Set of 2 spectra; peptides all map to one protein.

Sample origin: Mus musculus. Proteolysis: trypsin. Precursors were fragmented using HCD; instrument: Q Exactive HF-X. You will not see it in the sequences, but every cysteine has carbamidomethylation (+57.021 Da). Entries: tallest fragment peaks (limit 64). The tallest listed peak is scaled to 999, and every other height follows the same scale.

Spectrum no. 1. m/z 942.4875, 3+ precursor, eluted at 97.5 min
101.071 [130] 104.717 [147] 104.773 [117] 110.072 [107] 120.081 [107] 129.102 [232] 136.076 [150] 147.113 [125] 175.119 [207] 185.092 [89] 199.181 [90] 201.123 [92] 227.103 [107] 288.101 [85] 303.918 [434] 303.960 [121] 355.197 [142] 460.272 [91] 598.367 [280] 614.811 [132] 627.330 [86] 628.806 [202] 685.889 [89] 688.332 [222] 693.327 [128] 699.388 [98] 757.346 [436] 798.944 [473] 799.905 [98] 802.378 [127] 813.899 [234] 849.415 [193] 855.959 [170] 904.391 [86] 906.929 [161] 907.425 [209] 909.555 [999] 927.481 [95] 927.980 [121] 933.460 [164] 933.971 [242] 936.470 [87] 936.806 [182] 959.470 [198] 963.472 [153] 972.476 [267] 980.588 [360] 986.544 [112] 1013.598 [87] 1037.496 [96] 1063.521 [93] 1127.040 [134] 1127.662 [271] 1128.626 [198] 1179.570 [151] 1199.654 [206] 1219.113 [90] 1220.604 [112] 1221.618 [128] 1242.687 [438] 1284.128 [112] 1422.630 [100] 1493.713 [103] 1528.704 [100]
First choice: RKLEGDASDFHEQIADLQAQIAELK
Match confidence: 0.99
Fragment annotation:
101.071 [130][imm. Q] 104.717 [147][none] 104.773 [117][none] 110.072 [107][imm. H] 120.081 [107][imm. F] 129.102 [232][y1-H2O+] 136.076 [150][none] 147.113 [125][y1+] 175.119 [207][none] 185.092 [89][none] 199.181 [90][none] 201.123 [92][none] 227.103 [107][none] 288.101 [85][none] 303.918 [434][none] 303.960 [121][none] 355.197 [142][none] 460.272 [91][y4+] 598.367 [280][none] 614.811 [132][none] 627.330 [86][none] 628.806 [202][b11++] 685.889 [89][none] 688.332 [222][none] 693.327 [128][b12++] 699.388 [98][b6+] 757.346 [436][b13++] 798.944 [473][none] 799.905 [98][none] 802.378 [127][none] 813.899 [234][b14++] 849.415 [193][b15++] 855.959 [170][none] 904.391 [86][none] 906.929 [161][b16++] 907.425 [209][b16++ 13C] 909.555 [999][none] 927.481 [95][y16++] 927.980 [121][y16++ 13C] 933.460 [164][none] 933.971 [242][none] 936.470 [87][parent-H2O+++] 936.806 [182][parent-NH3+++] 959.470 [198][none] 963.472 [153][b17++] 972.476 [267][b9+] 980.588 [360][none] 986.544 [112][none] 1013.598 [87][y9+] 1037.496 [96][none] 1063.521 [93][none] 1127.040 [134][b20++] 1127.662 [271][none] 1128.626 [198][y10+] 1179.570 [151][none] 1199.654 [206][y11+] 1219.113 [90][b22++] 1220.604 [112][none] 1221.618 [128][none] 1242.687 [438][none] 1284.128 [112][none] 1422.630 [100][none] 1493.713 [103][none] 1528.704 [100][none]

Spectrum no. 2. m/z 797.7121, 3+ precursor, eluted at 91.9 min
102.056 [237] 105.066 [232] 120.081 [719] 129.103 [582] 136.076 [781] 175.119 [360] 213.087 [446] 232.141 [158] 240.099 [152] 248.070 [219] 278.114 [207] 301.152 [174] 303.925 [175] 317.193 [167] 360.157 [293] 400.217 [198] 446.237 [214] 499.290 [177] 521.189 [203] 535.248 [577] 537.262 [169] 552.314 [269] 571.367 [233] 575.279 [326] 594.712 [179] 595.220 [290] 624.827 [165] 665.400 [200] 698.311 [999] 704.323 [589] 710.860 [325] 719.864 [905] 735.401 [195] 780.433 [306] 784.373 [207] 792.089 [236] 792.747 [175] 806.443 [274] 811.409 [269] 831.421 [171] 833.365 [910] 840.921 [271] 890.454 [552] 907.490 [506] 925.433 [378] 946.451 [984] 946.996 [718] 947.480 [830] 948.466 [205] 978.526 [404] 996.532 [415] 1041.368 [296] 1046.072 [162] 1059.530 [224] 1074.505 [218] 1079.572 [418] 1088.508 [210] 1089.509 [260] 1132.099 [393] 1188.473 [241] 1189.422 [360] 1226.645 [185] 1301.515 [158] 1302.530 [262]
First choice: KMAQQMLDLEEQLEEEEAAR
Match confidence: 0.99
Fragment annotation:
102.056 [237][imm. E] 105.066 [232][none] 120.081 [719][none] 129.103 [582][none] 136.076 [781][none] 175.119 [360][y1+] 213.087 [446][none] 232.141 [158][none] 240.099 [152][none] 248.070 [219][none] 278.114 [207][none] 301.152 [174][none] 303.925 [175][none] 317.193 [167][y3+] 360.157 [293][none] 400.217 [198][none] 446.237 [214][y4+] 499.290 [177][none] 521.189 [203][none] 535.248 [577][none] 537.262 [169][none] 552.314 [269][none] 571.367 [233][none] 575.279 [326][y5+] 594.712 [179][none] 595.220 [290][none] 624.827 [165][none] 665.400 [200][none] 698.311 [999][none] 704.323 [589][y6+] 710.860 [325][none] 719.864 [905][none] 735.401 [195][none] 780.433 [306][none] 784.373 [207][none] 792.089 [236][none] 792.747 [175][none] 806.443 [274][none] 811.409 [269][none] 831.421 [171][b7+] 833.365 [910][y7+] 840.921 [271][none] 890.454 [552][none] 907.490 [506][none] 925.433 [378][none] 946.451 [984][b8+] 946.996 [718][none] 947.480 [830][none] 948.466 [205][none] 978.526 [404][none] 996.532 [415][none] 1041.368 [296][none] 1046.072 [162][none] 1059.530 [224][b9+] 1074.505 [218][y9+] 1079.572 [418][none] 1088.508 [210][none] 1089.509 [260][none] 1132.099 [393][none] 1188.473 [241][none] 1189.422 [360][none] 1226.645 [185][none] 1301.515 [158][none] 1302.530 [262][none]

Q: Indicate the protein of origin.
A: Myosin-11 (Myh11, O08638).